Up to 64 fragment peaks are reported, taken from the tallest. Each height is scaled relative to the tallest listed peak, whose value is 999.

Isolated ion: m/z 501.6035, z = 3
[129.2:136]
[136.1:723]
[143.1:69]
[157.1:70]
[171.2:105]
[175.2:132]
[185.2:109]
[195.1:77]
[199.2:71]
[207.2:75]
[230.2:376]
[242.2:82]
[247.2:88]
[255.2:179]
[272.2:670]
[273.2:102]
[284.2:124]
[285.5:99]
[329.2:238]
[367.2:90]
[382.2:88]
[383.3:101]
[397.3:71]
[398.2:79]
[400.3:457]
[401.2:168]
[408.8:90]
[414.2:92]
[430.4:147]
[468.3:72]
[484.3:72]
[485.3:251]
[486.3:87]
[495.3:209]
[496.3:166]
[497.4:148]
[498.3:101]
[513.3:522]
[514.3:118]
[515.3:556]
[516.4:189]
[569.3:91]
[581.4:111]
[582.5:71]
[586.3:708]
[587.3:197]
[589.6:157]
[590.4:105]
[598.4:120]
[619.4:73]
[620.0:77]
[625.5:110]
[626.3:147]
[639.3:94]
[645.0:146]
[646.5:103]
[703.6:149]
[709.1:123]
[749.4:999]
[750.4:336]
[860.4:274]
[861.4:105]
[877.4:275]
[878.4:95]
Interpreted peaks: 136.1 (imm(Y)), 157.1 (y1-H2O), 175.2 (y1), 230.2 (b2), 255.2 (y2-NH3), 272.2 (y2), 329.2 (b3), 382.2 (b4-H2O), 383.3 (b4-NH3 or y3-H2O), 400.3 (b4), 401.2 (y3), 485.3 (a5), 513.3 (b5), 514.3 (b5 13C), 515.3 (y4), 516.4 (y4 13C), 569.3 (y5-NH3), 586.3 (y5), 587.3 (y5 13C), 626.3 (b6), 749.4 (y6), 750.4 (y6 13C), 877.4 (y7), 878.4 (y7 13C)
Putative peptide: TQVALIQYANEPR
Confidence: confident
Chemical formula: C66H107N19O21
Mass error: -0.1 ppm
Explained intensity: 64%
Backbone bonds with an ion: 11 of 12
From protein: Integrin alpha-2 (Itga2, Q62469)
Location: 206-218
Taxon: Mus musculus

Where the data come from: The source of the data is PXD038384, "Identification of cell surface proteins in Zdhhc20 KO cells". Sample source (organism): Mus musculus. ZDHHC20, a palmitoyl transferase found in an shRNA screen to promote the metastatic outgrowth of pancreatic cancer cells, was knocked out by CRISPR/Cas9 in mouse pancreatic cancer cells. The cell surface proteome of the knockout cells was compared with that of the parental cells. Recorded for this sample: material: pancreatic cancer cells; genotype: wild type (parental); extract: cell surface biotinylation enrichment. Protease for the digest: trypsin. Fragmentation by HCD; spectra measured on Orbitrap Fusion Lumos. Expect fragment mass errors of up to 0.5 m/z.